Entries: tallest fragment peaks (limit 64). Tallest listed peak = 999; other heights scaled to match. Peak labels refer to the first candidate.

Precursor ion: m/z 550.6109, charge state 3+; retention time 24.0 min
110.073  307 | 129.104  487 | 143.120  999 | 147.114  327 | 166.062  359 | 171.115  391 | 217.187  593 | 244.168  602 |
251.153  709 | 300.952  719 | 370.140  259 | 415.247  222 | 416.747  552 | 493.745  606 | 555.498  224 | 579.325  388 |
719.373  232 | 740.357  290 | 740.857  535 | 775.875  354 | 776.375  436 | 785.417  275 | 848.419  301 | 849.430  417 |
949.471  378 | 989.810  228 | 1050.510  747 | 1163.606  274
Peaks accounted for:
147.114  y1
848.419  y7
949.471  y8
1050.510  y9
1163.606  y10
740.357  y13^2
775.875  y14^2
171.115  b2
129.104  y1-H2O
143.120  a2
776.375  y14^2 13C
Rank 1: VADSNITTTQNDKDK (prob. 99%)
Modifications: none; Formula: C66H112N20O29; Calculated mass: 1648.7904 Da; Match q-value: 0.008; Observed mass: 1648.811 Da

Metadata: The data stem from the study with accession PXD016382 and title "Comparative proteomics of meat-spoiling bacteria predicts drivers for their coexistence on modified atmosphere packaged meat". For digestion, trypsin was used. Recorded with HCD fragmentation (instrument: Q Exactive HF-X).